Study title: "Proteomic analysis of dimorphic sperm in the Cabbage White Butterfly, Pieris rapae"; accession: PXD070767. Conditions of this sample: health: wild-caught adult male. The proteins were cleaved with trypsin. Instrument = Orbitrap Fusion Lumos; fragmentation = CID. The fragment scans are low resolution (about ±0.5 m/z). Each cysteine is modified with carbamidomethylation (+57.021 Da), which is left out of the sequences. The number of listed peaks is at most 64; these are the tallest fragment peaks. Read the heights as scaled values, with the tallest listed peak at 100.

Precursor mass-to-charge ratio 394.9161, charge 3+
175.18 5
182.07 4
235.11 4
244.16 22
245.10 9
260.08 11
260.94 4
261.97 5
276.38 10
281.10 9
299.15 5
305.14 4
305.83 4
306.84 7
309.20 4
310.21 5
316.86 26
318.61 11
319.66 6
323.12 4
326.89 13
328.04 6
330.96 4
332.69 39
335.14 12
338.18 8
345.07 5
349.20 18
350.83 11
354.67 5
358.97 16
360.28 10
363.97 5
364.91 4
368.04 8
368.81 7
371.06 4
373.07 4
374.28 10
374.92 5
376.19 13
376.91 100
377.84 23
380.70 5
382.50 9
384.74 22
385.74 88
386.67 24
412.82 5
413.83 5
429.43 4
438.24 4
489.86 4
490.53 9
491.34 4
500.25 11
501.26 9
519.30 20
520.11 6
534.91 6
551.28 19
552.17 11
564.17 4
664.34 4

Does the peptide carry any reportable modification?
No, none to report.

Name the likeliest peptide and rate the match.
LRPALIFQPK [probable, 95%]

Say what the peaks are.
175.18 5 n/a
182.07 4 n/a
235.11 4 n/a
244.16 22 y2
245.10 9 n/a
260.08 11 n/a
260.94 4 n/a
261.97 5 n/a
276.38 10 b5++
281.10 9 n/a
299.15 5 n/a
305.14 4 n/a
305.83 4 n/a
306.84 7 n/a
309.20 4 n/a
310.21 5 n/a
316.86 26 y5++
318.61 11 n/a
319.66 6 n/a
323.12 4 n/a
326.89 13 n/a
328.04 6 n/a
330.96 4 n/a
332.69 39 b6++
335.14 12 n/a
338.18 8 n/a
345.07 5 n/a
349.20 18 b3-H2O
350.83 11 n/a
354.67 5 n/a
358.97 16 n/a
360.28 10 n/a
363.97 5 n/a
364.91 4 n/a
368.04 8 n/a
368.81 7 n/a
371.06 4 n/a
373.07 4 n/a
374.28 10 n/a
374.92 5 n/a
376.19 13 n/a
376.91 100 n/a
377.84 23 n/a
380.70 5 n/a
382.50 9 n/a
384.74 22 n/a
385.74 88 n/a
386.67 24 n/a
412.82 5 n/a
413.83 5 n/a
429.43 4 n/a
438.24 4 b4
489.86 4 n/a
490.53 9 n/a
491.34 4 n/a
500.25 11 n/a
501.26 9 n/a
519.30 20 y4
520.11 6 y4 isotope
534.91 6 n/a
551.28 19 b5
552.17 11 n/a
564.17 4 n/a
664.34 4 b6